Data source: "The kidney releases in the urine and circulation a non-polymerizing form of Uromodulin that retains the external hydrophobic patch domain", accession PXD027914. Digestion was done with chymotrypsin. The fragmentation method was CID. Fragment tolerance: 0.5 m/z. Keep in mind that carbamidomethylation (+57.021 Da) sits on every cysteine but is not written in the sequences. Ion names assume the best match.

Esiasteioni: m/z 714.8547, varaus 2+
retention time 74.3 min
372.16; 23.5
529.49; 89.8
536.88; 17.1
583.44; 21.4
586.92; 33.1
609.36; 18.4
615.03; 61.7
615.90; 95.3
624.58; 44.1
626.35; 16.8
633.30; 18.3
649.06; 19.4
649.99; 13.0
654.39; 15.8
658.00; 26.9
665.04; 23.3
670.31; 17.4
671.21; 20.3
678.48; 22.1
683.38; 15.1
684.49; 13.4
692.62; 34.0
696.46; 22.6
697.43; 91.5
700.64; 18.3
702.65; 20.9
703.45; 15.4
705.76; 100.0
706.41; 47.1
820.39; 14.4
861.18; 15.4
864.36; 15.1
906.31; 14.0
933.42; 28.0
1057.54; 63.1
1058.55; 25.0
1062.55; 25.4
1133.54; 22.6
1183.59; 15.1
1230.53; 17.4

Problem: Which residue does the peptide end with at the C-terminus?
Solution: That is tyrosine (Y).

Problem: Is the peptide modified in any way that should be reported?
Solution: No reportable modification.

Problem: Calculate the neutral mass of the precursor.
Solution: The calculation (m/z − 1.00728) × 2 returns 1427.695 Da.

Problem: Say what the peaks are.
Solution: y5 609.36, y11(2+) 615.03, b8 820.39, b9 933.42, b10 1062.55, b11 1133.54, b12(2+) 624.58, b12-NH3 1230.53, parent-H2O(2+) 705.76

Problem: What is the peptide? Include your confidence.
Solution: SITKAGDFLEANY, very high

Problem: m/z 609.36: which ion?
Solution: The peak at m/z 609.36 is assigned to y5, which represents the last 5 residues (LEANY), charge 1+.

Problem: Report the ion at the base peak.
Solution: The peak at m/z 705.76 is parent-H2O(2+): the whole peptide after loss of water.

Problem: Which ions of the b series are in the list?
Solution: b8, b9, b10, b11 and b12.

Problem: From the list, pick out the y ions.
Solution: y5 and y11.